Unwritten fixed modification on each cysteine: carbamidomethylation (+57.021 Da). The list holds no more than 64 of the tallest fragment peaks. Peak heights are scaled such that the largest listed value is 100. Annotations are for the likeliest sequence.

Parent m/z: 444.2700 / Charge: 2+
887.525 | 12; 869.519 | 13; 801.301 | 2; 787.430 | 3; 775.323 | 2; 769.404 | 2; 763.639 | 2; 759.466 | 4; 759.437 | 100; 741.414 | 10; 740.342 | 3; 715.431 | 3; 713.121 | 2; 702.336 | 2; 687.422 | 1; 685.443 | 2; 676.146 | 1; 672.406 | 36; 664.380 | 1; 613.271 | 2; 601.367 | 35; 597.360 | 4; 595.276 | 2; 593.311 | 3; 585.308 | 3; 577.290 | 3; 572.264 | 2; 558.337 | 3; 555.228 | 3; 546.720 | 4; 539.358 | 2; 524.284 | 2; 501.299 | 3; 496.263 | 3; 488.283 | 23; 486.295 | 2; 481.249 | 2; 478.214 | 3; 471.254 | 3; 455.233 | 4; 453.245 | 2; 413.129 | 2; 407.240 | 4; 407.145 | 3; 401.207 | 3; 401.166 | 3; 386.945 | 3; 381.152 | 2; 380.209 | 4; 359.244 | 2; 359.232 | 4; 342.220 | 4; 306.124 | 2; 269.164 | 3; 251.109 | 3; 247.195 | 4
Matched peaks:
ion	m/z
y3	359.244
y4	488.283
y5	601.367
y6	672.406
y7	759.437
y4-NH3	471.254
b3-H2O	269.164
First choice: KSALEIAR [firm]
Matched intensity: 56%
Protein: MetC, cystathionine beta-lyase (metC, Q57E07)
Stretches of unproven order: I6-R8

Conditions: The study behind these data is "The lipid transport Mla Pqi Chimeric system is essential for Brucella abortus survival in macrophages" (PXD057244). Sample source (organism): Brucella abortus. Recorded for this sample: material: cell lysate; extract: Strep-tag affinity pull-down of MpcA (MagStrep XT beads). Peptides were generated by digestion with trypsin. The instrument in this experiment was timsTOF Pro.